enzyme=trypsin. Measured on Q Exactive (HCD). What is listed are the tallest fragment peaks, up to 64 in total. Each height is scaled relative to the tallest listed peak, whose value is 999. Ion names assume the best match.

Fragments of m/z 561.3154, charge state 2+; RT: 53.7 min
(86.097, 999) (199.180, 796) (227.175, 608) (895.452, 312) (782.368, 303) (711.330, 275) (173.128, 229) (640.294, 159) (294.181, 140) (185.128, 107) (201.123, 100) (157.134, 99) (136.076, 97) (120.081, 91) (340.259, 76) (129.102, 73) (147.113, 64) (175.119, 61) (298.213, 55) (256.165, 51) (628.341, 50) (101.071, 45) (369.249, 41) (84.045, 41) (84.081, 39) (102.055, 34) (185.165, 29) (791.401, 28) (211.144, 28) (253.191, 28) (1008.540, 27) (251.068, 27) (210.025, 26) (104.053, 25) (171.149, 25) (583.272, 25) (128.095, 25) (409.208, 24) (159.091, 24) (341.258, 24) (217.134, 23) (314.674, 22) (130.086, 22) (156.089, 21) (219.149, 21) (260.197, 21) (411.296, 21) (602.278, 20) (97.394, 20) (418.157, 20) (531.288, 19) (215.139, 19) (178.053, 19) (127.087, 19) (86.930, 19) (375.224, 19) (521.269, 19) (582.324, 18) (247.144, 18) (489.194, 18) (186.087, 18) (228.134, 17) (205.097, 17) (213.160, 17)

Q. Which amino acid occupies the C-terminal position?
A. Lysine, K.

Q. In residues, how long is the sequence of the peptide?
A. 11 residues long.

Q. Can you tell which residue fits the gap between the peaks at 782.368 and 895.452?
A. It works out to 113.084, which fits leucine or isoleucine (L/I) (residue mass 113.084).

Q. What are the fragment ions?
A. 84.081 [immonium K-NH3] | 86.097 [immonium L/I] | 120.081 [immonium F] | 129.102 [y1-H2O] | 130.086 [y1-NH3] | 147.113 [y1] | 157.134 [internal LA-CO] | 185.128 [internal LA] | 199.180 [a2] | 227.175 [b2] | 256.165 [internal LAA] | 294.181 [y2] | 298.213 [internal LLA] | 340.259 [b3] | 369.249 [internal LLAA] | 409.208 [y3] | 411.296 [b4] | 583.272 [y5] | 640.294 [y6] | 711.330 [y7] | 782.368 [y8] | 895.452 [y9] | 1008.540 [y10]

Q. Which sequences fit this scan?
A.
* LLLAAGSSDFK (99%)

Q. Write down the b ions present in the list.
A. b2, b3 and b4.